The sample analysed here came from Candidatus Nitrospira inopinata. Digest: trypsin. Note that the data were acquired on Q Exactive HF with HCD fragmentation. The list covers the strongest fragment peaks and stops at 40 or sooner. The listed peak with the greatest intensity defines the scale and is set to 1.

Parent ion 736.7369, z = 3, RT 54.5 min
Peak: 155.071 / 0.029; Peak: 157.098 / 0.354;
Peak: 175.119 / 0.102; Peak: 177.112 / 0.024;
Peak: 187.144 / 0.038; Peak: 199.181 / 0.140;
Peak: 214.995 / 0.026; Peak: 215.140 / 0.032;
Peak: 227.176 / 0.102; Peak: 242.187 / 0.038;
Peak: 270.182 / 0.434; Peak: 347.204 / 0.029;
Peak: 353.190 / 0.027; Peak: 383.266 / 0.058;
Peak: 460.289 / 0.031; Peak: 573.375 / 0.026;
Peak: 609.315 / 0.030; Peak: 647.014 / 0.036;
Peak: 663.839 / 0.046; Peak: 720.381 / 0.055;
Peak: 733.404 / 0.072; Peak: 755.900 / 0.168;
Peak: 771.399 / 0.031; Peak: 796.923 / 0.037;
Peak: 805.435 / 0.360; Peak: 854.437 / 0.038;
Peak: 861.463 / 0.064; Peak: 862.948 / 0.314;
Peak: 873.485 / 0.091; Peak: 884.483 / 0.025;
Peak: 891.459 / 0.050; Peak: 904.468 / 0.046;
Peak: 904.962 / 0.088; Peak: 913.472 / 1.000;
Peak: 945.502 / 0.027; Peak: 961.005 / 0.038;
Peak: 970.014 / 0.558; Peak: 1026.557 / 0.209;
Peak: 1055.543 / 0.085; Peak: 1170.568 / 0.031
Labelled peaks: 175.119: y1 | 347.204: y3 | 460.289: y4 | 573.375: y5 | 733.404: y6 | 861.463: y7 | 1055.543: y9 | 1170.568: y10 | 663.839: y11^2+ | 720.381: y12^2+ | 755.900: y13^2+ | 805.435: y14^2+ | 862.948: y15^2+ | 913.472: y16^2+ | 609.315: y16^3+ | 970.014: y17^2+ | 647.014: y17^3+ | 1026.557: y18^2+ | 157.098: b1 | 270.182: b2 | 383.266: b3 | 796.923: y14-NH3^2+ | 854.437: y15-NH3^2+ | 904.468: y16-H2O^2+ | 904.962: y16-NH3^2+ | 961.005: y17-H2O^2+ | 242.187: a2 | 187.144: int IT-CO | 199.181: int LI-CO | 215.140: int IT | 227.176: int LI
Top hit: (carb)-LLITDVALRDGHQC(cam)LLATR [0.85]
Modifications: carbamylation on the N-terminus and carbamidomethylation on C14; Chemical formula: C94H162N30O29S; Monoisotopic mass: 2207.1845 Da; Precursor mass error: +2.0 ppm; Bond coverage: 16 of 18; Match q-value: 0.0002; Protein match: Pyruvate carboxylase, subunit B (pycB, A0A0S4KV09); Protein positions: 45-63